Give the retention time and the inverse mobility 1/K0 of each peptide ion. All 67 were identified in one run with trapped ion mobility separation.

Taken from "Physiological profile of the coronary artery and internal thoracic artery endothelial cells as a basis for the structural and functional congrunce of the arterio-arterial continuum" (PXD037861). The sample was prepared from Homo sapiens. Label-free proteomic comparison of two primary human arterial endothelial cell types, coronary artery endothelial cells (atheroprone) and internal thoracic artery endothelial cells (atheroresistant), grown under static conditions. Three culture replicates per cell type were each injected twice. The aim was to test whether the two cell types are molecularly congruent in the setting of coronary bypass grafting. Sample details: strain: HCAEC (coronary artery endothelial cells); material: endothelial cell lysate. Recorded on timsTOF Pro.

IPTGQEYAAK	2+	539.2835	10.4	0.911
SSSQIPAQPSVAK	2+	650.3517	12.1	0.979
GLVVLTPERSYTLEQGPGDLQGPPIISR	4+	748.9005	39.4	1.016
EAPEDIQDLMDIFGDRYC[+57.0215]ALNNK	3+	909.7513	42.8	1.009
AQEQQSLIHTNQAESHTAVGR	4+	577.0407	11.6	0.895
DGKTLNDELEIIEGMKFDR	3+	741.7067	35.4	1.007
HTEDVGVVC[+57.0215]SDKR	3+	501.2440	8.1	0.860
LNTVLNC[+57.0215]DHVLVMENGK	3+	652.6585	31.2	0.879
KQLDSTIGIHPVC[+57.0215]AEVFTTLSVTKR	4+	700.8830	29.9	1.012
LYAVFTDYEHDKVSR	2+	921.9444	21.4	1.188
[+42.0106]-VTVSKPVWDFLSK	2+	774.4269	19.6	1.058
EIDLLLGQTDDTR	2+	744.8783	27.7	1.053
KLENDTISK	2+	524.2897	7.4	0.892
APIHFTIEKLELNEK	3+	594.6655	26.0	0.886
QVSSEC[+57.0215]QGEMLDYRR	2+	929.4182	14.7	1.122
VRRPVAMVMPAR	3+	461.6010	13.4	0.862
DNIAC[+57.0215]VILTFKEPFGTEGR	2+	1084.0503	39.2	1.260
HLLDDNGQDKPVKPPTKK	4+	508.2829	9.1	0.860
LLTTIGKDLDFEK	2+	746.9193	26.4	1.092
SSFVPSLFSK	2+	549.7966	29.4	0.892
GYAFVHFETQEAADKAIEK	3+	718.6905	23.1	0.987
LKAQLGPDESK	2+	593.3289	9.6	0.942
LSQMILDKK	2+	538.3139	13.0	0.924
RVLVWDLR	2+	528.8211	23.4	0.903
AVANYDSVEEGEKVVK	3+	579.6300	16.2	0.877
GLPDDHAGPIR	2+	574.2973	12.1	0.924
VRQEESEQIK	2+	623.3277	6.8	0.955
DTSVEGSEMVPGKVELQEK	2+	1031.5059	20.3	1.219
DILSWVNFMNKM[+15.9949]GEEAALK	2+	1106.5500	30.8	1.276
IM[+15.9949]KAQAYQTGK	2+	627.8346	8.1	0.957
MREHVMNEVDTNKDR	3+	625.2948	8.4	0.882
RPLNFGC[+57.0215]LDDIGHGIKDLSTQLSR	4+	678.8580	34.0	0.931
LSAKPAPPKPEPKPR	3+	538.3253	7.8	0.955
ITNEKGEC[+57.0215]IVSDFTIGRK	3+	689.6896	21.8	0.985
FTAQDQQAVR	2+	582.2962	9.6	0.905
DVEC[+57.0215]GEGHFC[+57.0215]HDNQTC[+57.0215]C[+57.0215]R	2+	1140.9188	9.4	1.207
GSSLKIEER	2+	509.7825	9.2	0.895
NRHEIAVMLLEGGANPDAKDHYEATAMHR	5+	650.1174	22.1	0.935
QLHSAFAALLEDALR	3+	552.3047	40.4	0.889
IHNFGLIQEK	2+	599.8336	17.4	0.955
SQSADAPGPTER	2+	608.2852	7.5	0.905
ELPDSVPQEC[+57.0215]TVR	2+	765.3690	17.4	1.043
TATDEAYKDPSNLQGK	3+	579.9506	11.3	0.870
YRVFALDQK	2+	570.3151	17.6	0.933
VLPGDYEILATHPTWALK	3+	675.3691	34.2	1.002
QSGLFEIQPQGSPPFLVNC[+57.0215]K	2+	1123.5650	35.8	1.257
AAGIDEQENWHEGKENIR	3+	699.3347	13.5	0.941
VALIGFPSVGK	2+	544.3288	29.6	0.892
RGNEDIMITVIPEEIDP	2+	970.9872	36.3	1.166
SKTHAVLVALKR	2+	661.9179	10.1	1.033
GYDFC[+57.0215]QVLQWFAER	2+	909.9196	46.8	1.111
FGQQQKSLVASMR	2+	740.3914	23.8	1.042
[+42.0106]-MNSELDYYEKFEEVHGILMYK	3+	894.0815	39.5	1.114
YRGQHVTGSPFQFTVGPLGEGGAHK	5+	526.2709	24.3	0.905
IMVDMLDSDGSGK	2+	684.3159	22.9	0.995
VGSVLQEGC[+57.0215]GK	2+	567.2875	11.0	0.907
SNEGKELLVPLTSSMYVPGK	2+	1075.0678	30.7	1.249
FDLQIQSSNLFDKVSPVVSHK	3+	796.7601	32.7	1.072
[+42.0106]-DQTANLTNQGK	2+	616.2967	13.5	0.929
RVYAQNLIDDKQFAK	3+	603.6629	18.5	0.904
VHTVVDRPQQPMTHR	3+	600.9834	8.8	0.863
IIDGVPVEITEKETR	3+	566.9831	22.5	0.920
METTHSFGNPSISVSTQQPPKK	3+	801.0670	16.4	1.073
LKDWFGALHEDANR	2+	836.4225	22.9	1.096
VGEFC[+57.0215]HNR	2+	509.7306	7.5	0.860
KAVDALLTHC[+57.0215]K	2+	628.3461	11.5	0.994
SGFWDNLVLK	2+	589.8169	35.1	0.924